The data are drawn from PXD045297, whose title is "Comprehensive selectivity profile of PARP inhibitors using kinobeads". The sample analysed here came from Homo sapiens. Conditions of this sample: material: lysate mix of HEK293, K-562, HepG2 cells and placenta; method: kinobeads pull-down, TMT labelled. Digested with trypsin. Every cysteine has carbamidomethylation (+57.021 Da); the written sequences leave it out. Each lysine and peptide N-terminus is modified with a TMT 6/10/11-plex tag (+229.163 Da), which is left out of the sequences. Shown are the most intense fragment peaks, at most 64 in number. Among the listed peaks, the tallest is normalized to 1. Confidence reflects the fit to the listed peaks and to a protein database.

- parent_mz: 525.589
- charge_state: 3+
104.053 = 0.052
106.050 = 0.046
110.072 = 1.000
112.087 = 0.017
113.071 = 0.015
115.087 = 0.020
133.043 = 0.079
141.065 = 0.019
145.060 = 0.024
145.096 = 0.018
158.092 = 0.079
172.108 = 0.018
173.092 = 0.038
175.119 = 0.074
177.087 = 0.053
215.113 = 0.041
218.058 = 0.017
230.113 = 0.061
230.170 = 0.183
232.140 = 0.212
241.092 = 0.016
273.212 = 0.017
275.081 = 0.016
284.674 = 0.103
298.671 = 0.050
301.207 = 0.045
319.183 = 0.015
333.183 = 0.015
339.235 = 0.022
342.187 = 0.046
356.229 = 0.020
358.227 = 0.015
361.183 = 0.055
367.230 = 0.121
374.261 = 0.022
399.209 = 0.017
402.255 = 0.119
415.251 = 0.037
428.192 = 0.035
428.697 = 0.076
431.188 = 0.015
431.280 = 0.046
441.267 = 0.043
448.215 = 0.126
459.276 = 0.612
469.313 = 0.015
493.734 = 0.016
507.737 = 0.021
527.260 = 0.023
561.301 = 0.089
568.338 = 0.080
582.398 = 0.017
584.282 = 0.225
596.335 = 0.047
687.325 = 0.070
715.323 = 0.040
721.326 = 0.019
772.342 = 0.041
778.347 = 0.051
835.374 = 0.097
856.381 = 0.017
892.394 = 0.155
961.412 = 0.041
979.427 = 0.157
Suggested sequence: ATGHSGGGCISQ(deam)GR (prob. 99%)
Modified residues: deamidation on Q12
Elemental formula: C59[13C]4H104N21[15N]O23S
Theoretical neutral mass: 1573.7470 Da
Backbone bonds with an ion: 13 of 13
Organism: Homo sapiens
Fragment matches:
110.072 → H immonium
112.087 → R-NH3 immonium
133.043 → C(cam) immonium
145.060 → int(SG)
158.092 → y1-NH3+
175.119 → y1+
215.113 → y2-NH3+
218.058 → int(GC)
230.170 → tag ion
232.140 → y2+
273.212 → a1+
275.081 → int(GGC)
298.671 → b4++
301.207 → b1+
333.183 → b5-H2O++
342.187 → b5++
361.183 → y3+
374.261 → a2+
399.209 → b7++
402.255 → b2+
431.188 → y4-NH3+
431.280 → a3+
441.267 → b3-H2O+
448.215 → y4+
459.276 → b3+
507.737 → b9++
561.301 → y5+
568.338 → a4+
596.335 → b4+
721.326 → y6+
778.347 → y7+
835.374 → y8+
892.394 → y9+
961.412 → y10-H2O+
979.427 → y10+